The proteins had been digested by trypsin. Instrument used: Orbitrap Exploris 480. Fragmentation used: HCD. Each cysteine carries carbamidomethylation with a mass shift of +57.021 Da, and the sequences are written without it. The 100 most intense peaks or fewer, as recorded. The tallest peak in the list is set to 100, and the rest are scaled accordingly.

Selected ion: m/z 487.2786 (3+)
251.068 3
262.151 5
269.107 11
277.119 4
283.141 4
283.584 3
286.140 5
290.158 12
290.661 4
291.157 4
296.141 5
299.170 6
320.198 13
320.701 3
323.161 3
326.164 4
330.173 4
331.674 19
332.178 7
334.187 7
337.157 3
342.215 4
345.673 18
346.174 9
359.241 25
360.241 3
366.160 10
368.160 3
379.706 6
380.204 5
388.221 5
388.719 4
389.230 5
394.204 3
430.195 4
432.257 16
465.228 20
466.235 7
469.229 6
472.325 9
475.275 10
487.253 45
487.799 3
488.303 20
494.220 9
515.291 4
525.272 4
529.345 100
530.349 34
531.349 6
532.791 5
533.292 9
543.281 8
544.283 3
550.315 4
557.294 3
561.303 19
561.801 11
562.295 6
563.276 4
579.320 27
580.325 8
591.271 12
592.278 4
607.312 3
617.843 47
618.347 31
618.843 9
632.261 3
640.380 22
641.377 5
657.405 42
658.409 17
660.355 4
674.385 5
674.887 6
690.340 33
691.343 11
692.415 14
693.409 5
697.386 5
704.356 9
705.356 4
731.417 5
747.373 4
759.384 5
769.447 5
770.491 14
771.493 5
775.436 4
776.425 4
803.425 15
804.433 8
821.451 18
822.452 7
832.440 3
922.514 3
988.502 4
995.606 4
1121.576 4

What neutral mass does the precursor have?
The expression (m/z − 1.00728) × 3 evaluates to 1458.814 Da.

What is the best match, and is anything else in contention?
{"VPHMPQLQGLLAR": 0.99}

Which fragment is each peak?
359.241 y3
472.325 y4
529.345 y5
657.405 y6
770.491 y7
995.606 y9
334.187 b3
465.228 b4
690.340 b6
345.673 b6(2+)
803.425 b7
988.502 b9
342.215 y3-17
640.380 y6-17
337.157 b6-17(2+)
269.107 HM internal
299.170 LQG internal
366.160 PHM internal
494.220 HMPQ internal
591.271 PHMPQ internal
704.356 PHMPQL internal
346.174 b6(2+) M+1
360.241 y3 M+1
466.235 b4 M+1
530.349 y5 M+1
531.349 y5 M+2
592.278 PHMPQ internal M+1
658.409 y6 M+1
691.343 b6 M+1
705.356 PHMPQL internal M+1
771.493 y7 M+1
804.433 b7 M+1

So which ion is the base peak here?
The annotation at m/z 529.345 is y5, which stands for the last 5 residues (GLLAR), charge 1+.

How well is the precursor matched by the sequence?
That is an error of +0.7 ppm, since the calculated m/z is 487.2783.

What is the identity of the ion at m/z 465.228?
What appears at m/z 465.228 is b4, namely the first 4 residues (VPHM), charge 1+.

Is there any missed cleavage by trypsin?
Missed cleavages: none.